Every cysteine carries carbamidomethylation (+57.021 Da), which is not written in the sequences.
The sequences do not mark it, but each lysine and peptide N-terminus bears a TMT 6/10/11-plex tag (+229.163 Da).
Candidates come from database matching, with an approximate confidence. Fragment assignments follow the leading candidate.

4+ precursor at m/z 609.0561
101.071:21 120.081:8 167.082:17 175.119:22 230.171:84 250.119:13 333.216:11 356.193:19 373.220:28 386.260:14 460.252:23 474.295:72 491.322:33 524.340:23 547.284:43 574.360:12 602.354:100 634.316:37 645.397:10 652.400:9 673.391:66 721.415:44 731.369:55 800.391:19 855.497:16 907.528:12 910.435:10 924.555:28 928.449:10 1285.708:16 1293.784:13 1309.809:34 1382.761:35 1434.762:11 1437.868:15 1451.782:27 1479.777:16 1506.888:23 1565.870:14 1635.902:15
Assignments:
mz,ion
101.07,immonium Q
175.12,y1
230.17,whole tag
333.22,a1
356.19,y3-17
373.22,y3
460.25,y4
474.30,b2
547.28,y5
574.36,a3
602.35,b3
634.32,y6
645.40,a4
673.39,b4
731.37,y7
800.39,y8-98
855.50,b6-98
928.45,y9-98
1285.71,y10-98
1309.81,b8-98
1382.76,y11-98
1437.87,b9-98
Peptide: MLQAIS(ph)PKQS(ph)PSSSPTR [very high]
Modified residues: phosphorylation on S6 and phosphorylation on S10
Formula: C92[13C]8H173N25[15N]2O36P2S
Precursor mass error: +0.5 ppm
Backbone bonds with an ion: 9 of 16
Precursor neutral mass: 2432.195 Da

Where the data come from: The sample derives from Homo sapiens. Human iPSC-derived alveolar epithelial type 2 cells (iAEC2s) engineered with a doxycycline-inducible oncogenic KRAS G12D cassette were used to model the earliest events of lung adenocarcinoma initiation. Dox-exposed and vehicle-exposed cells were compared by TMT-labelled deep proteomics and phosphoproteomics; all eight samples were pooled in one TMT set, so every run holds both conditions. The sample: strain: iPSC line with NKX2-1 GFP and SFTPC tdTomato reporters; material: iPSC-derived alveolar epithelial type 2 cells; genotype: doxycycline-inducible KRAS G12D in AAVS1; extract: phosphopeptide enrichment; tmt mix: doxycycline vs vehicle. Enzyme used for proteolysis: trypsin. What were the spectra measured on? Q Exactive HF-X. Peaks come from MaxQuant's processed lists, in which most multiply charged fragments are given as 1+.